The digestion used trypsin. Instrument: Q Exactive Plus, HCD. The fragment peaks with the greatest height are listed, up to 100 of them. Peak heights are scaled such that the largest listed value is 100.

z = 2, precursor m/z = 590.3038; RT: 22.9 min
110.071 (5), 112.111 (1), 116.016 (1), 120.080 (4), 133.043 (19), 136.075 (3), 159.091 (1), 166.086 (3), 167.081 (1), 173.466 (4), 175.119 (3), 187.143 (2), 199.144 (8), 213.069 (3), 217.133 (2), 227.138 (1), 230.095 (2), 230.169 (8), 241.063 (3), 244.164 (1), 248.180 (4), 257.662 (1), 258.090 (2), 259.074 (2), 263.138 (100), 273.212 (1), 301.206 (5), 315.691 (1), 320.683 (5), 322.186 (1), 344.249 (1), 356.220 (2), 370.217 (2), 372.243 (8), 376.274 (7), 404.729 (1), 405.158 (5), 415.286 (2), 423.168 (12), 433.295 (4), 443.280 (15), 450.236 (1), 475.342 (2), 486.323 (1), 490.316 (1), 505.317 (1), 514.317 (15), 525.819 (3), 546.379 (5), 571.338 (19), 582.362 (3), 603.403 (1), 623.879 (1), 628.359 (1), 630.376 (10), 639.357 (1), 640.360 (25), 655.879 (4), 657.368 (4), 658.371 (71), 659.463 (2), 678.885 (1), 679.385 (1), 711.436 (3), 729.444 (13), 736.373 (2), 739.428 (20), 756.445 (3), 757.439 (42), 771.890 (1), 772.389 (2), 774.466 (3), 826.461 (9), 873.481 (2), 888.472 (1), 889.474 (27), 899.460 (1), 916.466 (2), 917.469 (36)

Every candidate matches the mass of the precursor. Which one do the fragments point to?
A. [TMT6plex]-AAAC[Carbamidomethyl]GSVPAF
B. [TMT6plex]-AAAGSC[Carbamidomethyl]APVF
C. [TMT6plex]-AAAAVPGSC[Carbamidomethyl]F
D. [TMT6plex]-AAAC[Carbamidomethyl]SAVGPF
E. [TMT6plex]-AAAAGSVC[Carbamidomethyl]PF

Answer: E
Ion matches (b and y): 4 for A, 4 for B, 5 for C, 6 for D and 11 for E.

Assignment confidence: almost certain, 99%
Peak annotations:
- y1, 166.09
- y2, 263.14
- y3, 423.17
- b1, 301.21
- b2, 372.24
- b3, 443.28
- b4, 514.32
- b5, 571.34
- b6, 658.37
- b7, 757.44
- b8, 917.47
- y3-H2O, 405.16
- b6-H2O, 640.36
- b7-H2O, 739.43
- b8-H2O, 899.46
- a1, 273.21
- a2, 344.25
- a3, 415.29
- a4, 486.32
- a6, 630.38
- a7, 729.44
- a8, 889.47
- internal C[Carbamidomethyl]P-CO, 230.10
- internal C[Carbamidomethyl]P, 258.09
- imm(F), 120.08
- imm(C(cam)), 133.04
- whole tag, 230.17